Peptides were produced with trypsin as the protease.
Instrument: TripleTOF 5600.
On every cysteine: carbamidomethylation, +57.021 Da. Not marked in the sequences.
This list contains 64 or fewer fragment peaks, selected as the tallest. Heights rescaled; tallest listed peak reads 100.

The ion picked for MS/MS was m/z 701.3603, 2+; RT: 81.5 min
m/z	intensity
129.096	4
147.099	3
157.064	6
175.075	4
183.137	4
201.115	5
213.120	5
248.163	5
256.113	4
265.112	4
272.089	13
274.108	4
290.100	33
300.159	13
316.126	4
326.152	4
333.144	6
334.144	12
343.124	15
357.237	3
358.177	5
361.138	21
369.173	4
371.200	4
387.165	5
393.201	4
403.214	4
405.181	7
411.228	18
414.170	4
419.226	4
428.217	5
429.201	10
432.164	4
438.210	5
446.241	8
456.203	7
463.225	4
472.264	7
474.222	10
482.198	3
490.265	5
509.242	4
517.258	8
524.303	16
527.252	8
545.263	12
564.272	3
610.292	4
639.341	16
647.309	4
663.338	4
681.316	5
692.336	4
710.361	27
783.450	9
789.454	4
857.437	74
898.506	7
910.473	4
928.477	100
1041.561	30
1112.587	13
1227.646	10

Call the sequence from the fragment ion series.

The 2+ precursor ion, m/z 701.3603, has neutral mass 1400.706 Da.

y ladder as read from the C-terminus, with water plus a proton (19.018) as the base:
y2 248.163: +229.145 = a gap that fits K + T (order open)
y3 411.228: +163.065 = Y
y4 524.303: +113.075 = L/I
y5 639.341: +115.038 = D
y6 710.361: +71.020 = A
y7 857.437: +147.076 = F
y8 928.477: +71.040 = A
y9 1041.561: +113.084 = L/I
y10 1112.587: +71.026 = A
Subtracting the last y ion from MH+: 289.13 = a gap (residues unknown)

The b ions, taken from the N-terminus, build up from a proton (1.007):
b2 175.075: +174.068 = maybe S + S
b3 290.100: +115.025 = D
b4 361.138: +71.038 = A
b5 474.222: +113.084 = L/I
b6 545.263: +71.041 = A
b7 692.336: +147.073 = F

From these steps alone: {174.068}DALAFADLY{229.145}. L stands for leucine or isoleucine, which have the same mass.

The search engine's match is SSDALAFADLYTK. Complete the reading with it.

- SS: calculated 174.064, observed 174.068
- TK: calculated 229.143, observed 229.145
Peptide mass: 1400.682 Da (calculated).

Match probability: 99%
Identified fragments:
y2 248.16
y3 411.23
y4 524.30
y5 639.34
y6 710.36
y7 857.44
y8 928.48
y9 1041.56
y10 1112.59
y11 1227.65
b2 175.08
b3 290.10
b4 361.14
b5 474.22
b6 545.26
b7 692.34
y8-H2O 910.47
b2-H2O 157.06
b3-H2O 272.09
b4-H2O 343.12
b5-H2O 456.20
b6-H2O 527.25
a4 333.14
int(SDA) 274.11
int(DAL) 300.16
int(FAD) 334.14
int(AFAD) 405.18
int(ADLY) 463.23